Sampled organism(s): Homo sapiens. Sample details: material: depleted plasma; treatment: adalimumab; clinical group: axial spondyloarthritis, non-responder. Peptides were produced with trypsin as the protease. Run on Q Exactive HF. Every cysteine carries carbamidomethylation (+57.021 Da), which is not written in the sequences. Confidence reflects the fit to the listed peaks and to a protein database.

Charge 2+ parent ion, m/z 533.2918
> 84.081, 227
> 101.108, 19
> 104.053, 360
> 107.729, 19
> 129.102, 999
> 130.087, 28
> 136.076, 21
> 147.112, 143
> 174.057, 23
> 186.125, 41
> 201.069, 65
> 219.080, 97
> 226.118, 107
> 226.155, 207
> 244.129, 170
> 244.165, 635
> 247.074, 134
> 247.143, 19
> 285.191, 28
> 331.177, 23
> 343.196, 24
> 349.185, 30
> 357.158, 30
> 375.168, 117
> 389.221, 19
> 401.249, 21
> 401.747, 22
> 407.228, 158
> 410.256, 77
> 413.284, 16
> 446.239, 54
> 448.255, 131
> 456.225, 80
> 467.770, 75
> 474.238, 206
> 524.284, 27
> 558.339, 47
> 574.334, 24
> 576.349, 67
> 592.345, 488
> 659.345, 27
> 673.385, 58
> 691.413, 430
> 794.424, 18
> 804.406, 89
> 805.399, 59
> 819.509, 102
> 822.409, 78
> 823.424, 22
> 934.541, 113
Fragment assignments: 147.112 (y1); 244.165 (y2); 407.228 (y3); 592.345 (y5); 691.413 (y6); 819.509 (y7); 410.256 (y7++); 934.541 (y8); 467.770 (y8++); 247.074 (b2); 375.168 (b3); 474.238 (b4); 822.409 (b7); 129.102 (y1-H2O); 130.087 (y1-NH3); 226.155 (y2-H2O); 401.747 (y7-NH3++); 357.158 (b3-H2O); 456.225 (b4-H2O); 804.406 (b7-H2O); 219.080 (a2); 446.239 (a4); 794.424 (a7); 524.284 (prec-H2O++); 186.125 (internal-GK); 244.129 (internal-DK); 285.191 (internal-KVG); 343.196 (internal-DKV); 349.185 (internal-GKY); 413.284 (internal-KVGK); 448.255 (internal-VGKY); 84.081 (imm K-NH3); 101.108 (imm K); 104.053 (imm M); 136.076 (imm Y)
Assignment: MDKVGKYPK
Confidence: 99%
Mods: none
Intensity explained: 90%
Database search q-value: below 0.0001
Protein: Complement C3 (C3, P01024)
Protein positions: 680-688
Taxon: Homo sapiens
Observed mass: 1064.569 Da